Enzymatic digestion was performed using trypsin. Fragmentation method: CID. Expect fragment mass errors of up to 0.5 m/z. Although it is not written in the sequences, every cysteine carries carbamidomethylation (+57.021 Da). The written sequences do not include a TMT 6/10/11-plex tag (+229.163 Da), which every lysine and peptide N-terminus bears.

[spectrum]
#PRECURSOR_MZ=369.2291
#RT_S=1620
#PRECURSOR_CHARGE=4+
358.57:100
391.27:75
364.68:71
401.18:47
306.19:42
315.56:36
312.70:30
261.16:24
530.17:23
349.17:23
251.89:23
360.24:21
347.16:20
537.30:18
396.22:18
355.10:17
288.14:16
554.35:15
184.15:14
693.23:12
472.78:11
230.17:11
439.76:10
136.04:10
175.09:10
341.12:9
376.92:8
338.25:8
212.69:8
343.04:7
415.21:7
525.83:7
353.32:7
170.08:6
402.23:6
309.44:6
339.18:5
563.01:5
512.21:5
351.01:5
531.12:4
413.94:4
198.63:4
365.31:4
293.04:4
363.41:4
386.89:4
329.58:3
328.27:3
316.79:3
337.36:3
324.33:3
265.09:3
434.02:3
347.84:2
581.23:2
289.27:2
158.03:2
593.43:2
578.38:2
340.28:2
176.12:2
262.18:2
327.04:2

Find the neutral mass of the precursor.
Multiplying (m/z − 1.00728) by 4 gives a neutral mass of 1472.887 Da.

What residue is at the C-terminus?
R, arginine.

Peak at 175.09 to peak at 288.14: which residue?
gap=113.05; residue=leucine or isoleucine (L/I); residue mass=113.08

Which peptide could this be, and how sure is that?
HGKYELLR
How sure: high, 99%

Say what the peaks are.
358.57 -> b_5+++, 391.27 -> b_3++, 364.68 -> parent-H2O++++, 401.18 -> y_3, 315.56 -> b_4+++, 530.17 -> y_4, 347.16 -> y_5++, 537.30 -> b_5++, 396.22 -> a_2 or b_6+++, 288.14 -> y_2, 554.35 -> y_7++, 184.15 -> b_1++, 693.23 -> y_5, 472.78 -> b_4++, 136.04 -> Imm-Y, 175.09 -> y_1, 338.25 -> y_5-H2O++, 212.69 -> b_2++, 525.83 -> y_6++, 402.23 -> y_3 isotope, 531.12 -> y_4 isotope, 158.03 -> y_1-NH3

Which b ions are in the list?
b1, b2, b3, b4 and b5.

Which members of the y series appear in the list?
y1, y2, y3, y4, y5, y6 and y7.

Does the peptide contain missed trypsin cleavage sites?
missed=1; after K3.

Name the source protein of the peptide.
Small ribosomal subunit protein mS22 (Mrps22, Q9CXW2), residues 255 to 262.